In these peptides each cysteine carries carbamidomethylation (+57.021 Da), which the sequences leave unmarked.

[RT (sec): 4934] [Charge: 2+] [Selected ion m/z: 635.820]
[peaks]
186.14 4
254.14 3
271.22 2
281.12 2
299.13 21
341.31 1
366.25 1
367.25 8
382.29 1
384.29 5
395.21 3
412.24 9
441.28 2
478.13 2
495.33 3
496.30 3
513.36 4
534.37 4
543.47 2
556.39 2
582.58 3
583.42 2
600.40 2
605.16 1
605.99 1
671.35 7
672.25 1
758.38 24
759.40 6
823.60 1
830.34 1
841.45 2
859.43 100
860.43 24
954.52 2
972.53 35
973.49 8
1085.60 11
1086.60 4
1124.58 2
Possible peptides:
1) ANLITSDDFFK	99%
Modified residues: none | Chemical formula: C58H87N13O19 | Monoisotopic mass: 1269.6241 Da | Explained intensity: 90%
Interpreted peaks:
ion	m/z
y3	441.28
y4	556.39
y5	671.35
y6	758.38
y7	859.43
y8	972.53
y9	1085.60
b2	186.14
b3	299.13
b4	412.24
b5	513.36
b6	600.40
b10	1124.58
y7-H2O	841.45
y8-H2O	954.52
y9-H2O^2+	534.37
b4-NH3	395.21
b5-H2O	495.33
b5-NH3	496.30
a3	271.22
a4	384.29
y5 isotope	672.25
y6 isotope	759.40
y7 isotope	860.43
y8 isotope	973.49
y9 isotope	1086.60

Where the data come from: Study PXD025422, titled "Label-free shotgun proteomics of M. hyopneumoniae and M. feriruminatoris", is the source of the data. Species in the dataset: Mesomycoplasma hyopneumoniae 232 and Mycoplasma feriruminatoris. Sample conditions: strain: 232; material: cells; medium: Hayflick medium without glucose with 0.5% sodium pyruvate; time: 48 h growth. Proteins were cut into peptides with trypsin. MS instrument: LTQ Orbitrap Velos | fragmentation: CID. Fragment m/z values are accurate only to about 0.5.